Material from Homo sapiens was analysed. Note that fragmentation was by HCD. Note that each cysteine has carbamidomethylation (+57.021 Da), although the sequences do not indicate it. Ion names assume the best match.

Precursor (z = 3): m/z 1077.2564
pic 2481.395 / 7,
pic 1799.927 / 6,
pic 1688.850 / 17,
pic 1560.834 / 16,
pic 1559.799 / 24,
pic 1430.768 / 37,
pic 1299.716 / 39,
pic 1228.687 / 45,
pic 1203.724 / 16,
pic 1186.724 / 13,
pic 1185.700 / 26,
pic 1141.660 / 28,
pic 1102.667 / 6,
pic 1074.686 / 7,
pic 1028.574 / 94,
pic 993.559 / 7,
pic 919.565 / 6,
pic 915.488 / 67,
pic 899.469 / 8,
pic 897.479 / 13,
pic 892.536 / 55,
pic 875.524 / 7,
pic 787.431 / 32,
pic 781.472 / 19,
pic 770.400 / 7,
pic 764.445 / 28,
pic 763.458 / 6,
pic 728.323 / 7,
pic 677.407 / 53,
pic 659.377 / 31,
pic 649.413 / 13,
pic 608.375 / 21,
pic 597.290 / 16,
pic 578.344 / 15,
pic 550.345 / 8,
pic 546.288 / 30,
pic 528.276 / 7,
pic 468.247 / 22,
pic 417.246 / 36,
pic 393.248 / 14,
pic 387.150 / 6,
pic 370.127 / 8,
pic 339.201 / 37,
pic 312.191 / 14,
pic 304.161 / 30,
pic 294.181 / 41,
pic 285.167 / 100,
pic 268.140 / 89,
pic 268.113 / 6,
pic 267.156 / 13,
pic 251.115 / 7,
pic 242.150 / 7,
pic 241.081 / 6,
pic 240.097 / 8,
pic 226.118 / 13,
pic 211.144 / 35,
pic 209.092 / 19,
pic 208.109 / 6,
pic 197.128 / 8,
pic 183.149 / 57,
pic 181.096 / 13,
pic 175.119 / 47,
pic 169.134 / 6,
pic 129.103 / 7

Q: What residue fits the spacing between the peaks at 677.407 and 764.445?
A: Gap: 87.038 | Match: serine (S) | Residue mass: 87.032

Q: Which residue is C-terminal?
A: Arginine [R].

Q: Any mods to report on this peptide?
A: No, none.

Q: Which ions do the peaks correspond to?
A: y1 = 175.119; y2 = 304.161; y3 = 417.246; y4 = 546.288; y5 = 659.377; y6 = 787.431; y7 = 915.488; y8 = 1028.574; y9 = 1141.660; y10 = 1228.687; y11 = 1299.716; y12 = 1430.768; y13 = 1559.799; y14 = 1688.850; b2 = 285.167; b5 = 578.344; b6 = 677.407; b7 = 764.445; b8 = 892.536; b10 = 1102.667; b11 = 1203.724; y4-H2O = 528.276; y6-NH3 = 770.400; y7-H2O = 897.479; b2-H2O = 267.156; b2-NH3 = 268.140; b11-H2O = 1185.700; a5 = 550.345; a6 = 649.413; PV-CO internal = 169.134; PL-CO internal = 183.149; PV internal = 197.128; PL internal = 211.144; LQ internal = 242.150; PPV internal = 294.181; PLT internal = 312.191; PLQ internal = 339.201; QEE internal = 387.150; PPVV internal = 393.248; PLQE internal = 468.247; PLQEE internal = 597.290; PPVVSK internal = 608.375; PLQEEM internal = 728.323

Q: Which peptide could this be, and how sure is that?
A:
1. QRPPVVSKPLTPLQEEMASLLQQIEIER - very high, 99%